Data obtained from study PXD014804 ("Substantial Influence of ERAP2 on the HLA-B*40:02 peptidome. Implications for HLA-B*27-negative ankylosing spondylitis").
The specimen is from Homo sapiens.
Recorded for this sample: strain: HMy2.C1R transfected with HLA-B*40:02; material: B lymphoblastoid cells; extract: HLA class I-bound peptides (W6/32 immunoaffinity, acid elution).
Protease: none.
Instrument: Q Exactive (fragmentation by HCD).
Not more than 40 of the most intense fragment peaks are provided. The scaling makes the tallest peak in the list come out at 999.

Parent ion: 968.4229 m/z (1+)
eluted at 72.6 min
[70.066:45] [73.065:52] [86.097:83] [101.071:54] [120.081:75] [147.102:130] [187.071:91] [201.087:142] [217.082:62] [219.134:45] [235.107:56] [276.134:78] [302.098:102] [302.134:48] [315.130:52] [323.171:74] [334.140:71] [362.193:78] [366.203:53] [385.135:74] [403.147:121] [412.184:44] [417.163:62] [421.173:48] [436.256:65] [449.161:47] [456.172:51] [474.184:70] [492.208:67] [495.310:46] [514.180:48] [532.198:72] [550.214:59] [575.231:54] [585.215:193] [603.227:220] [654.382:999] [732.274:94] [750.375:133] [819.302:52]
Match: AETDGEFSL
Match probability: 0.99
Alternative assignments: nothing close
Formula: C41H61N9O18
Theoretical neutral mass: 967.4135 Da
Precursor mass error: +2.2 ppm
Matched intensity: 36%
Cleavages seen: 6 of 8
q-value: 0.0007
Measured neutral mass: 967.416 Da
Fragment annotation:
[70.066:45] [none] [73.065:52] [none] [86.097:83] [immonium L/I] [101.071:54] [none] [120.081:75] [immonium F] [147.102:130] [none] [187.071:91] [none] [201.087:142] [b2] [217.082:62] [none] [219.134:45] [y2] [235.107:56] [none] [276.134:78] [none] [302.098:102] [internal DGE] [302.134:48] [b3] [315.130:52] [none] [323.171:74] [none] [334.140:71] [internal GEF] [362.193:78] [none] [366.203:53] [y3] [385.135:74] [none] [403.147:121] [internal ETDG] [412.184:44] [none] [417.163:62] [b4] [421.173:48] [internal GEFS] [436.256:65] [none] [449.161:47] [none] [456.172:51] [b5-H2O] [474.184:70] [b5] [492.208:67] [none] [495.310:46] [none] [514.180:48] [none] [532.198:72] [none] [550.214:59] [none] [575.231:54] [a6] [585.215:193] [b6-H2O] [603.227:220] [b6] [654.382:999] [none] [732.274:94] [none] [750.375:133] [none] [819.302:52] [none]
Likely interfering peptide: GEQPPQLSL, 1+, precursor 968.51. Ions: b2 187.071 | b3 315.130 | b4 412.184 | y6 654.382 | b7 750.375